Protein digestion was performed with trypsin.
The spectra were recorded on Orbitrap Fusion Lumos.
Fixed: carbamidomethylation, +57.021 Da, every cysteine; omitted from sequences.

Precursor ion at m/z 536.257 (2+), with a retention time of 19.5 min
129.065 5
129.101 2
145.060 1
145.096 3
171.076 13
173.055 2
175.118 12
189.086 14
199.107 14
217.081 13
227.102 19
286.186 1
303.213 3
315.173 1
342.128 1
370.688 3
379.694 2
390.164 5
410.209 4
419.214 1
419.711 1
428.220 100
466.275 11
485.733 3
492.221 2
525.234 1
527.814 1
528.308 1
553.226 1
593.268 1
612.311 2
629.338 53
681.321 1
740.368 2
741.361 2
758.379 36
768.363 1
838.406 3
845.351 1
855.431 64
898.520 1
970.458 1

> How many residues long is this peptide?
It contains 8 residues.

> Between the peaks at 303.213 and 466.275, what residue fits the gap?
Between the peaks lies a gap of 163.062, matching tyrosine (Y), for which the residue mass is 163.063.

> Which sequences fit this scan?
TDPEYYKR
Conf.: 99%

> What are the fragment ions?
175.118: y1, 303.213: y2, 466.275: y3, 629.338: y4, 315.173: y4++, 758.379: y5, 379.694: y5++, 855.431: y6, 428.220: y6++, 970.458: y7, 485.733: y7++, 217.081: b2, 286.186: y2-NH3, 612.311: y4-NH3, 740.368: y5-H2O, 370.688: y5-H2O++, 838.406: y6-NH3, 419.214: y6-H2O++, 419.711: y6-NH3++, 189.086: a2, 199.107: PE-CO internal, 227.102: PE internal, 342.128: DPE internal, 390.164: PEY internal, 553.226: PEYY internal, 681.321: PEYYK internal

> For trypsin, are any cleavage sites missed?
Yes, 1; the enzyme did not cut after K7.

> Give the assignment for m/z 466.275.
Identity of m/z 466.275: y3 - the last 3 residues (YKR), charge 1+.

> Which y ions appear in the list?
y1, y2, y3, y4, y5, y6 and y7.